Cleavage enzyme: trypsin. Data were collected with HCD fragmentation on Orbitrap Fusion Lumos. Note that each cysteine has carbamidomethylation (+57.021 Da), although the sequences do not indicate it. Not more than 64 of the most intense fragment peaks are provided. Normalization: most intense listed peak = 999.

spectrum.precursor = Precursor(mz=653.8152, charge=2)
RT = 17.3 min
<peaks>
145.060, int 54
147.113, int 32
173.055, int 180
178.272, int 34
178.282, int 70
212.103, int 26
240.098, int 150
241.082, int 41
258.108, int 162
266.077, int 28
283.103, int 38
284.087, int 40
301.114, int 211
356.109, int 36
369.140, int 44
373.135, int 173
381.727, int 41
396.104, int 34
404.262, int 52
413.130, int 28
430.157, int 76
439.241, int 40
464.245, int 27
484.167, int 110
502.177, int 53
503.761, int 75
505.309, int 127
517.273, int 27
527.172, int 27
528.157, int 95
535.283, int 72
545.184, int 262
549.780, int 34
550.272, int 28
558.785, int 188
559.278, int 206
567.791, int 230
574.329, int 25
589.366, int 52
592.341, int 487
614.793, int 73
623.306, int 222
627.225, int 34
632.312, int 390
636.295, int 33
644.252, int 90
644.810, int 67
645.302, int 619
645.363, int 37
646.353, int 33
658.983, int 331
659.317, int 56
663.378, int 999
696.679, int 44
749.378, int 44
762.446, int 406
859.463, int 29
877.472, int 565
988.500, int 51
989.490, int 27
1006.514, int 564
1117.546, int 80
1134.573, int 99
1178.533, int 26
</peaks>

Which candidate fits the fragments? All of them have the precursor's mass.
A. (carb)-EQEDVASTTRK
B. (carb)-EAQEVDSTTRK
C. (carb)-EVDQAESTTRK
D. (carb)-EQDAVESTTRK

Option: A; peptide: (carb)-EQEDVASTTRK.

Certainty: fairly high, 90%
Fragment matches:
- 145.060: a(1)
- 147.113: y(1)
- 173.055: b(1)
- 240.098: internal-QE-18
- 258.108: internal-QE
- 283.103: b(2)-18
- 284.087: b(2)-17
- 301.114: b(2)
- 373.135: internal-QED
- 381.727: y(7)^2
- 404.262: y(3)
- 413.130: b(3)-17
- 430.157: b(3)
- 439.241: y(8)^2
- 503.761: y(9)^2
- 505.309: y(4)
- 527.172: b(4)-18
- 528.157: b(4)-17
- 545.184: b(4)
- 558.785: y(10)-18^2
- 559.278: y(10)-17^2
- 567.791: y(10)^2
- 574.329: y(5)-18
- 592.341: y(5)
- 627.225: b(5)-17
- 644.252: b(5)
- 644.810: p-18^2
- 645.302: p-17^2
- 645.363: y(6)-18
- 646.353: y(6)-17
- 663.378: y(6)
- 762.446: y(7)
- 859.463: y(8)-18
- 877.472: y(8)
- 988.500: y(9)-18
- 989.490: y(9)-17
- 1006.514: y(9)
- 1117.546: y(10)-17
- 1134.573: y(10)